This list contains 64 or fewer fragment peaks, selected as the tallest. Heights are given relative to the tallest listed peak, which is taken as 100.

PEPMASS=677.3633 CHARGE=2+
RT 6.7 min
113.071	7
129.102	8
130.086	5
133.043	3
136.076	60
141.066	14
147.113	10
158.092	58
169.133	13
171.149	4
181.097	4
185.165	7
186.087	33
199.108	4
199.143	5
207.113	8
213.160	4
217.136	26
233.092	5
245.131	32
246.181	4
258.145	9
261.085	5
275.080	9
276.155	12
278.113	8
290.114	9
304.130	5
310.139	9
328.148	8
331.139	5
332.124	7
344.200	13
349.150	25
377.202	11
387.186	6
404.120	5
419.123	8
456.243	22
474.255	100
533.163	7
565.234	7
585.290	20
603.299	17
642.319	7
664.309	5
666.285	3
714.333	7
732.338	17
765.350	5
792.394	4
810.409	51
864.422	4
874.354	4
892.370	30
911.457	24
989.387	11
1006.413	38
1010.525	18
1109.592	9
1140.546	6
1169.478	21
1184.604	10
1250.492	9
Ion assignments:
810.409: y8
245.131: b2
217.136: a2
911.457: y9
1010.525: y10
344.200: b3
147.113: y1
1109.592: y11
129.102: y1-H2O
642.319: y6
565.234: int. PAGHSD
130.086: y1-NH3
246.181: y2
792.394: y8-H2O
Match: LMVVTPAGHSDVK (confidence 0.99)
Mods: none; Chemical formula: C59H100N16O18S; Precursor error: -0.1 ppm; Share of listed intensity explained: 24%; Cleavages seen: 7 of 12; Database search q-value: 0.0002; Stretches of unproven order: L1-M2, P6-A7, G8-D11

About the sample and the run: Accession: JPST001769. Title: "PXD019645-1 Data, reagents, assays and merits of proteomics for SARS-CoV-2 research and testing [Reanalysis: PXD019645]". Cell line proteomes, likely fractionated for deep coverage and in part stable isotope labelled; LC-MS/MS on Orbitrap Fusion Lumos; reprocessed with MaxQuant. Digest: trypsin. The instrument was Orbitrap Fusion Lumos.